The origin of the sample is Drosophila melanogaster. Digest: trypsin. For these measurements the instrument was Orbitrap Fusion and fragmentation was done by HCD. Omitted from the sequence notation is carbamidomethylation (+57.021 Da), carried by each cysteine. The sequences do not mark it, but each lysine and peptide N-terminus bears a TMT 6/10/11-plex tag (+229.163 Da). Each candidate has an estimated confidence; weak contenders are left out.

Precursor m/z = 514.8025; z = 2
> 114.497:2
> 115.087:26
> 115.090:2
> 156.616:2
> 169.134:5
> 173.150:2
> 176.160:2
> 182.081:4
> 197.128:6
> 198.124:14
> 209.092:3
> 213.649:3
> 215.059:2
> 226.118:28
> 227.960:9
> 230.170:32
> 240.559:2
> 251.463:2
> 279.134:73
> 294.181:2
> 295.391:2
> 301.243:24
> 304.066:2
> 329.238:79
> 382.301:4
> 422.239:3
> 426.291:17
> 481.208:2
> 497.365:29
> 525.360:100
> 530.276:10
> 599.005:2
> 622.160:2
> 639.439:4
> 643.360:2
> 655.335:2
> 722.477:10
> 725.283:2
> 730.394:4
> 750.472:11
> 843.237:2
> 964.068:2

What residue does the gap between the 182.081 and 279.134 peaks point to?
The separation is 97.053, consistent with proline (P) at residue mass 97.053.

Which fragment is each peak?
b3 (525.360), b1 (329.238), y2 (279.134), intact tag (230.170), a3 (497.365), internal PQ (226.118), a1 (301.243), b2 (426.291), internal PQ-CO (198.124), b5 (750.472), a5 (722.477), internal PV (197.128), internal PV-CO (169.134), y1 (182.081), internal PVPQ (422.239), internal PVP (294.181)

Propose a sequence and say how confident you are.
#1 VPVPQPY | 0.90